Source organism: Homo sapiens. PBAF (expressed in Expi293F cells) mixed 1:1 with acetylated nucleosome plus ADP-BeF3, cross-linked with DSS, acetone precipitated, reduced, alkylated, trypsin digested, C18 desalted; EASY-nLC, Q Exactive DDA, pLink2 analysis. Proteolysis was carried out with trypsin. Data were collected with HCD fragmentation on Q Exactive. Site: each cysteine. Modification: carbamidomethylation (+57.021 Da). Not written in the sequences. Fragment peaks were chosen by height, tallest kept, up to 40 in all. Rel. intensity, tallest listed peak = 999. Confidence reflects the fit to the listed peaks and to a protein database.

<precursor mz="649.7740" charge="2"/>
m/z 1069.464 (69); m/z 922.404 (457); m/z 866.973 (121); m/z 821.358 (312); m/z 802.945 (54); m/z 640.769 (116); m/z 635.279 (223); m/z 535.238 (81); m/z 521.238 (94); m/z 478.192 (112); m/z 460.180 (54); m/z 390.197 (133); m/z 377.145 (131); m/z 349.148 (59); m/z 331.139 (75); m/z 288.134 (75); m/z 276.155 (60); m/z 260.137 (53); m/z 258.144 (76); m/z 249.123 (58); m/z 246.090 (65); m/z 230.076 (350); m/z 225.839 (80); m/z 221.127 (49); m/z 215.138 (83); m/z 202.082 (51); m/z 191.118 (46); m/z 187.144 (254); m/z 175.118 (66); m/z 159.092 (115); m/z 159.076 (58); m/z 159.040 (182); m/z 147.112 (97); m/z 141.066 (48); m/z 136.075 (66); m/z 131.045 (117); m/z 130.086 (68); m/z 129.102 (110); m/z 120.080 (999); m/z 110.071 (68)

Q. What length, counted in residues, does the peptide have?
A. 10 amino acid residues.

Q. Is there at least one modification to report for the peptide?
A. Yes, the peptide has carbamylation on the N-terminus.

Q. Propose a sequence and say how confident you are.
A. (+43.01)-DAFTWNMNEK
Match confidence: 0.90

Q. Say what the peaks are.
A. [(147.11, "y1"), (276.16, "y2"), (390.20, "y3"), (521.24, "y4"), (635.28, "y5"), (821.36, "y6"), (922.40, "y7"), (1069.46, "y8"), (535.24, "y8²⁺"), (159.04, "b1"), (230.08, "b2"), (377.15, "b3"), (478.19, "b4"), (129.10, "y1-H2O"), (130.09, "y1-NH3"), (258.14, "y2-H2O"), (460.18, "b4-H2O"), (131.05, "a1"), (202.08, "a2"), (349.15, "a3"), (640.77, "precursor-H2O²⁺"), (221.13, "int(FT-CO)"), (246.09, "int(NM)"), (249.12, "int(FT)"), (260.14, "int(TW-CO)"), (288.13, "int(TW)"), (120.08, "imm F"), (159.09, "imm W")]